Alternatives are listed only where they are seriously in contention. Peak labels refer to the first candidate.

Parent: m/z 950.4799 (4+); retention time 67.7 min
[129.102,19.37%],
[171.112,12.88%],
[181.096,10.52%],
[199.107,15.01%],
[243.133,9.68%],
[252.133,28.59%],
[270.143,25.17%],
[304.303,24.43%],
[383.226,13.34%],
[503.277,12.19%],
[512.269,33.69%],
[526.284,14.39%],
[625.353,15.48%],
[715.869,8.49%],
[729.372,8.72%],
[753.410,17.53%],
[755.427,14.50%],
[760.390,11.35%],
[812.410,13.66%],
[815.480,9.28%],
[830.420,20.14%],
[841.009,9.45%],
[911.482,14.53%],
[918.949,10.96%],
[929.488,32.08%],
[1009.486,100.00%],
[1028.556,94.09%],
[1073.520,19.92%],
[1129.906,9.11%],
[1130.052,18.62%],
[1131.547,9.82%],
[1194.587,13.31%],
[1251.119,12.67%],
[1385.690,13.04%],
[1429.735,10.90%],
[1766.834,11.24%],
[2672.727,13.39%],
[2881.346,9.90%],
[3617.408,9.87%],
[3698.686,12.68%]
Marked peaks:
- y_7, 760.390
- y_13, 1429.735
- y_19^2, 1009.486
- y_20^2 +Q, 1073.520
- y_21^2 +L, 1130.052
- y_22^2 +E, 1194.587
- y_23^2 +L, 1251.119
- y_26^2 +PTA, 1385.690
- b_5, 503.277
- b_7 +PE, 729.372
- b_8 +T, 830.420
- b_9 +V, 929.488
- b_10 +V, 1028.556
- b_8-H2O, 812.410
- b_9-H2O, 911.482
- int. TP-CO, 171.112
- int. TP-H2O, 181.096
- int. TP, 199.107
- int. LE, 243.133
- int. PTA-H2O, 252.133
- int. PTA, 270.143
- int. PTAL, 383.226
- int. PTALE, 512.269
- int. PETVV, 526.284
- int. PTALEL, 625.353
Possible peptides:
* SSVKTPETVVPTALELQPSTSTDRPVTSEPTSQATR as its M+1 isotope, probability 90%
PTMs: none; Calculated monoisotopic mass: 3796.9331 Da; Cleavages seen: 12 of 35; Organism: Homo sapiens; Observed mass: 3797.890 Da (M+1 peak)

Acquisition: The biological source of the sample is Homo sapiens. Enzymatic digestion was performed using trypsin. The mass spectrometer used was LTQ Orbitrap Velos, with HCD as the fragmentation method.